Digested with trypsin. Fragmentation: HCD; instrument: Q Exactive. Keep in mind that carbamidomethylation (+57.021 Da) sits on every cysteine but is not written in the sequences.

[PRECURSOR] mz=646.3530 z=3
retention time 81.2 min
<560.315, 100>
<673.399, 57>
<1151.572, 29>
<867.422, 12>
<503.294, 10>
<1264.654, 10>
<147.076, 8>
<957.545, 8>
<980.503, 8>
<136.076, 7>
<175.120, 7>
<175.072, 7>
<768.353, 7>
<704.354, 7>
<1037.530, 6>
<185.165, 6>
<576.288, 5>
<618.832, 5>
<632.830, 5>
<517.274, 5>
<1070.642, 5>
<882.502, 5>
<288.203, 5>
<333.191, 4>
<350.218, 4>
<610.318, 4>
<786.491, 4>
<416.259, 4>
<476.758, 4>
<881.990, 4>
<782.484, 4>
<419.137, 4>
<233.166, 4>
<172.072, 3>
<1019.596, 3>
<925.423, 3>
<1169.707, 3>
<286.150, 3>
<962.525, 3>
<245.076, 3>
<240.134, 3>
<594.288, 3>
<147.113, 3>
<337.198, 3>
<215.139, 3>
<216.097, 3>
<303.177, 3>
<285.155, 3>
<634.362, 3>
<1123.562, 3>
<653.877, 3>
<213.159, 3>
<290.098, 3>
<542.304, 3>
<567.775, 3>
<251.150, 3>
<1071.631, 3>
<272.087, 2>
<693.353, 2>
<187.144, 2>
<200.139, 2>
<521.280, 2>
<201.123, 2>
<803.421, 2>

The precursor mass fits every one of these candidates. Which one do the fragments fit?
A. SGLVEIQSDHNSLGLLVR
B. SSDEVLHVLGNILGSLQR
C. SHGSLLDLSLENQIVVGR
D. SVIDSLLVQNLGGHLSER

B, sequence SSDEVLHVLGNILGSLQR.

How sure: almost certain, 99%
Annotated peaks:
147.076 → a2
172.072 → internal GN
175.072 → b2
175.120 → y1
185.165 → internal VL-CO
201.123 → internal SL
213.159 → internal VL
245.076 → internal DE
251.150 → internal LH
272.087 → b3-H2O
285.155 → internal LGN
286.150 → y2-NH3
290.098 → b3
303.177 → y2
337.198 → y6++
350.218 → internal VLH
416.259 → y3
419.137 → b4
503.294 → y4
542.304 → y5-H2O
560.315 → y5
567.775 → b11-NH3++
576.288 → b11++
632.830 → b12++
653.877 → y12++
673.399 → y6
768.353 → b7
786.491 → y7
867.422 → b8
881.990 → y16++
957.545 → y9
980.503 → b9
1037.530 → b10
1070.642 → y10
1151.572 → b11
1169.707 → y11
1264.654 → b12